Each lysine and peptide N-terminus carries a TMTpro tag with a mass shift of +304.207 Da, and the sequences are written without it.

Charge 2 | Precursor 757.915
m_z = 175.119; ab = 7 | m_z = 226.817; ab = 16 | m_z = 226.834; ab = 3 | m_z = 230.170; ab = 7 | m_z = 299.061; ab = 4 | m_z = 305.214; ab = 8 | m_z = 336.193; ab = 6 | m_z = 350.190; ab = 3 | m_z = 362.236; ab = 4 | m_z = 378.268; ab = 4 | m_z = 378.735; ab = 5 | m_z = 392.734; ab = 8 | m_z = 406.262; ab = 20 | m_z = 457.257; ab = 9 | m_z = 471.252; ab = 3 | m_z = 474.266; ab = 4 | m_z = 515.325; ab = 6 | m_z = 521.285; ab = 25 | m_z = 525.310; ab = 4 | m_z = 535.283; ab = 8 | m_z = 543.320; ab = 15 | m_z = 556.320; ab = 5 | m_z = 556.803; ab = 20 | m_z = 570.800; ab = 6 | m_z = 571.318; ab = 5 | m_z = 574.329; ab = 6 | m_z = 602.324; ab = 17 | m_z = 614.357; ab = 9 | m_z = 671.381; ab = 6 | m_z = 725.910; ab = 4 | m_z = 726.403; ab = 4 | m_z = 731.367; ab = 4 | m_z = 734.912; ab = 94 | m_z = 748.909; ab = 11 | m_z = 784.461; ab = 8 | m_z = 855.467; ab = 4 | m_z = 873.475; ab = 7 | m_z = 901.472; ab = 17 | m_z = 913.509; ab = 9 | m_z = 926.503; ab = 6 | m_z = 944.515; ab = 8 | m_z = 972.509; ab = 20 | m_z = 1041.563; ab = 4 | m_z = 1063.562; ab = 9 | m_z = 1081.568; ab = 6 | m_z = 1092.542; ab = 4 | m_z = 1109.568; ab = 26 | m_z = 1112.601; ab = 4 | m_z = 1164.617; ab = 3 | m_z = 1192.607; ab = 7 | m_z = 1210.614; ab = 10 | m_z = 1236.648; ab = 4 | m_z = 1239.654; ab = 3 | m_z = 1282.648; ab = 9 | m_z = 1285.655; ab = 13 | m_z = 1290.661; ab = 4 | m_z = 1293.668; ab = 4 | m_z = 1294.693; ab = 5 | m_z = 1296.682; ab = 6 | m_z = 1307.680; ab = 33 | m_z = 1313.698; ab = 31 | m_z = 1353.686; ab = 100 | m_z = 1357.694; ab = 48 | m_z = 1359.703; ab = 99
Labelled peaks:
  175.119 y1
  474.266 y4
  602.324 y5
  731.367 y6
  901.472 y8
  972.509 y9
  1109.568 y10
  406.262 b1
  543.320 b2
  614.357 b3
  671.381 b4
  784.461 b5
  392.734 b5^2
  913.509 b6
  457.257 b6^2
  1041.563 b7
  521.285 b7^2
  1112.601 b8
  556.803 b8^2
  1092.542 y10-NH3
  525.310 b2-H2O
  378.268 a1
  515.325 a2
  748.909 prec-H2O^2
  305.214 whole tag
ID: THAGIEQAIS(fo)R (high, 85%)
Chemical formula: C58[13C]7H108N18[15N]2O21

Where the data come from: Protease for the digest: trypsin. The mass spectrometer was Orbitrap Fusion Lumos.